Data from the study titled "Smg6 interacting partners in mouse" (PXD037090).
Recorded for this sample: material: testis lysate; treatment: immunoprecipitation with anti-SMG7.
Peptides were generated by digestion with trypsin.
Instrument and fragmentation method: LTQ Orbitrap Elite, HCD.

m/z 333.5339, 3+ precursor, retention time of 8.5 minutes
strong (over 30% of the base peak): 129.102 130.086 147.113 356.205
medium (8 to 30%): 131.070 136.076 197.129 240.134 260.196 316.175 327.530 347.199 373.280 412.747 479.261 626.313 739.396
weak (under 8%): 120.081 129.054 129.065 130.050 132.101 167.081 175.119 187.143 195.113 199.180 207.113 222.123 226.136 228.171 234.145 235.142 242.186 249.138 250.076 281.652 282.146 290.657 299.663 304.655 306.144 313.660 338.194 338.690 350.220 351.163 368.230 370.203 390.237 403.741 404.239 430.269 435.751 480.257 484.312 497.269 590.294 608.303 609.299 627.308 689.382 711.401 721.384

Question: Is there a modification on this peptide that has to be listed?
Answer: Yes, this peptide carries cyclisation to pyroglutamate on the N-terminus.

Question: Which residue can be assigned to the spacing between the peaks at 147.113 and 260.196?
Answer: They sit 113.083 apart, and that matches leucine or isoleucine (L/I) (residue mass 113.084).

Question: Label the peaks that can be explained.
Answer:
147.11	y1 +K
260.20	y2 +L
373.28	y3 +I
187.14	y3++
240.13	b2 +(pyro)-QK
368.23	b3 +K
497.27	b4 +E
249.14	b4++
626.31	b5 +E
313.66	b5++
739.40	b6 +I
370.20	b6++
129.10	y1-H2O
130.09	y1-NH3
242.19	y2-H2O
484.31	y4-H2O
222.12	b2-H2O
350.22	b3-H2O
479.26	b4-H2O
608.30	b5-H2O
304.66	b5-H2O++
721.38	b6-H2O
711.40	a6
327.53	precursor-H2O+++

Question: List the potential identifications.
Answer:
1) (pyro)-QKKEEILK (confidence 0.99)